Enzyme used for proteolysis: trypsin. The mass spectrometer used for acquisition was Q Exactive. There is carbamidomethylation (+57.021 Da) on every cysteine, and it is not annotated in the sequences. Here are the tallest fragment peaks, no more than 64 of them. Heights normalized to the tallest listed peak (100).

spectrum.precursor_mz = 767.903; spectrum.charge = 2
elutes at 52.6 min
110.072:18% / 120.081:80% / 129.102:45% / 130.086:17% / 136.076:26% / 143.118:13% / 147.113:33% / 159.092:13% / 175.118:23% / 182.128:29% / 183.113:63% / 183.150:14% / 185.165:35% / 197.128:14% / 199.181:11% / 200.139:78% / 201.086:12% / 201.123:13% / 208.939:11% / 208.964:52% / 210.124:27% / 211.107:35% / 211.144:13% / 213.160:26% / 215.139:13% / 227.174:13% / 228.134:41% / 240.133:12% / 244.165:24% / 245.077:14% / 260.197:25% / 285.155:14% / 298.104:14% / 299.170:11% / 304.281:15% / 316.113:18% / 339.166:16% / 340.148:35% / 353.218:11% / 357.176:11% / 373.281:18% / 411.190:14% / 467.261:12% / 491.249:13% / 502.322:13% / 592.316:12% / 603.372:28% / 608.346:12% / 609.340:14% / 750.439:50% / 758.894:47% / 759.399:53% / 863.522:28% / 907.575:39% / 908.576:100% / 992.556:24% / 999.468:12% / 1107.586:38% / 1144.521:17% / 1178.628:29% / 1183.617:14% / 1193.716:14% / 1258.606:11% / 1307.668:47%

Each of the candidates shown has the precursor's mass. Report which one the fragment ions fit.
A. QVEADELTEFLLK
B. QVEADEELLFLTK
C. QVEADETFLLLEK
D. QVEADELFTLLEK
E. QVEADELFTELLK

E, sequence QVEADELFTELLK. Matched b and y ions per candidate: 11 for A, 8 for B, 9 for C, 11 for D and 13 for E.

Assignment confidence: confident, 99%
Identified fragments: 147.113 is y1 | 260.197 is y2 | 373.281 is y3 | 502.322 is y4 | 603.372 is y5 | 750.439 is y6 | 863.522 is y7 | 992.556 is y8 | 1107.586 is y9 | 1178.628 is y10 | 1307.668 is y11 | 228.134 is b2 | 357.176 is b3 | 129.102 is y1-H2O | 130.086 is y1-NH3 | 210.124 is b2-H2O | 211.107 is b2-NH3 | 339.166 is b3-H2O | 340.148 is b3-NH3 | 411.190 is b4-NH3 | 1144.521 is b10-H2O | 200.139 is a2 | 758.894 is precursor-H2O^2 | 199.181 is LL-CO internal | 201.086 is EA internal | 227.174 is LL internal | 245.077 is DE internal | 298.104 is EAD-H2O internal | 316.113 is EAD internal | 491.249 is ELFT internal | 120.081 is imm F | 759.399 is precursor-H2O^2 isotope